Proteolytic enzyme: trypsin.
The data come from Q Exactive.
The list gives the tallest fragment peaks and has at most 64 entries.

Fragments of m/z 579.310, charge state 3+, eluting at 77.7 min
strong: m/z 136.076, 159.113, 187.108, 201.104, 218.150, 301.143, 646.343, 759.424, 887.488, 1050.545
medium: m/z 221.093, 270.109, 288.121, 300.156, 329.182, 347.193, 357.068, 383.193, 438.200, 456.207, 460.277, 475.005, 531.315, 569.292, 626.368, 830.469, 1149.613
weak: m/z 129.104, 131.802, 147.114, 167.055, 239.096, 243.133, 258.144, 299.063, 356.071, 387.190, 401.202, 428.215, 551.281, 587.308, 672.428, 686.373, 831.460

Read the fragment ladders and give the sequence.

Precursor m/z = 579.310, charge = 3+, neutral mass = 1734.908 Da.

y series, reading in from the C-terminus, initial value water plus a proton (19.018):
y1 147.114: +128.096 = K
y2 218.150: +71.036 = A
y3 347.193: +129.043 = E
y4 460.277: +113.084 = L/I
y5 531.315: +71.038 = A
y6 646.343: +115.028 = D
y7 759.424: +113.081 = L/I
y8 830.469: +71.045 = A
y9 887.488: +57.019 = G
y10 1050.545: +163.057 = Y
y11 1149.613: +99.068 = V
From the end of the y ladder to the whole peptide (MH+): 586.30 = residues not identified by this step

b ladder (N-terminus first), start = proton (1.007):
b2 187.108: +186.101 = perhaps S + V (order unknown)
b3 258.144: +71.036 = A
b4 387.190: +129.046 = E
b6 587.308: +200.118 = perhaps L/I + S, or T + V (order unknown)
b7 686.373: +99.065 = V

The steps fix {186.101}AE{200.118}VYGALDALEAK, where a mass stands for residues that they leave open. L = Leu or Ile.

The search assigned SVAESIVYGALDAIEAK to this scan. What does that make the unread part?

SV accounts for the 186.101 gap (calc. 186.100).
SI accounts for the 200.118 gap (calc. 200.116).
The whole peptide comes to 1734.904 Da, against 1734.908 measured.

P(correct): 0.99
Labelled peaks:
147.11 → y1
218.15 → y2
347.19 → y3
460.28 → y4
531.32 → y5
646.34 → y6
759.42 → y7
830.47 → y8
887.49 → y9
1050.55 → y10
1149.61 → y11
187.11 → b2
258.14 → b3
387.19 → b4
587.31 → b6
686.37 → b7
129.10 → y1-H2O
329.18 → y3-H2O
456.21 → b5-H2O
569.29 → b6-H2O
159.11 → a2
221.09 → internal YG
243.13 → internal IE
270.11 → internal AES-H2O
288.12 → internal AES
300.16 → internal VAE
401.20 → internal AESI
136.08 → immonium Y